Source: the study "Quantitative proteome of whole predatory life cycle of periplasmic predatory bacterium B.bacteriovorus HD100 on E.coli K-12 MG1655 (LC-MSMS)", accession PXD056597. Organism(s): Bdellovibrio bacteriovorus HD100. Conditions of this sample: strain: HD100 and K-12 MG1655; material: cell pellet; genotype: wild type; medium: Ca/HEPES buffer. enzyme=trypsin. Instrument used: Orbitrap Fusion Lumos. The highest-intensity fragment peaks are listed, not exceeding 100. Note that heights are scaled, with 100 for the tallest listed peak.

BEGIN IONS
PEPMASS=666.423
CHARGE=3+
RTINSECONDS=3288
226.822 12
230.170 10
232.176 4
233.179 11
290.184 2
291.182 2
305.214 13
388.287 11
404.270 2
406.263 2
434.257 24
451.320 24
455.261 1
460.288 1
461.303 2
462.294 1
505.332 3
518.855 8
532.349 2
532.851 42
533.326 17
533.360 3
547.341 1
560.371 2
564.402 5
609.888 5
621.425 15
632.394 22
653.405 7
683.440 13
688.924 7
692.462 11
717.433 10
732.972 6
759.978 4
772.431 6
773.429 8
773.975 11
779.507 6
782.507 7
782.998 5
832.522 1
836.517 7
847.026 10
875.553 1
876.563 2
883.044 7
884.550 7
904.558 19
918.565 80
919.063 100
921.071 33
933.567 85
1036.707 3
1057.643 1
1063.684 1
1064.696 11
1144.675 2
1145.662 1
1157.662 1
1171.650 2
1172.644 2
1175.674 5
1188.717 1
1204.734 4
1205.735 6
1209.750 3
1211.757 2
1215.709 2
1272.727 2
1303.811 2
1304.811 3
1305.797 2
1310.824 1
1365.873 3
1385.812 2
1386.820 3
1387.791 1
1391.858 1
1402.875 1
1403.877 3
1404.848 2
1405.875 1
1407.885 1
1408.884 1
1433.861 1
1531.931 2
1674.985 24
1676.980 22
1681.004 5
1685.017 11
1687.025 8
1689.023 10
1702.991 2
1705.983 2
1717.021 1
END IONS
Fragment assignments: 933.567 (y7); 532.851 (b4²⁺); 434.257 (b1); 451.320 (y1); 632.394 (b3); 533.326 (b2); 621.425 (y3); 683.440 (y8²⁺); 305.214 (cleaved tag); 1064.696 (b4); 692.462 (y4); 773.975 (b10²⁺); 717.433 (b9²⁺); 782.507 (y10²⁺); 688.924 (b8²⁺); 836.517 (y6); 653.405 (b7²⁺); 732.972 (y9²⁺); 564.402 (y2); 609.888 (b6²⁺); 1365.873 (y8); 505.332 (a2); 1036.707 (a4); 406.263 (a1); 1305.797 (b7); 1433.861 (b9); 1405.875 (a9)
Potential peptides:
  (tmtpro)-EVVK(tmtpro)PGSAGLK(tmtpro) | 0.99
Mods: a TMTpro tag on the N-terminus, a TMTpro tag on K4 and a TMTpro tag on K11; Formula: C72[13C]21H160N16[15N]6O24; Cleavages seen: 10 of 10; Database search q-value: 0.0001; Protein's organism: Bdellovibrio bacteriovorus; Neutral mass: 1996.247 Da; Order taken from the database: none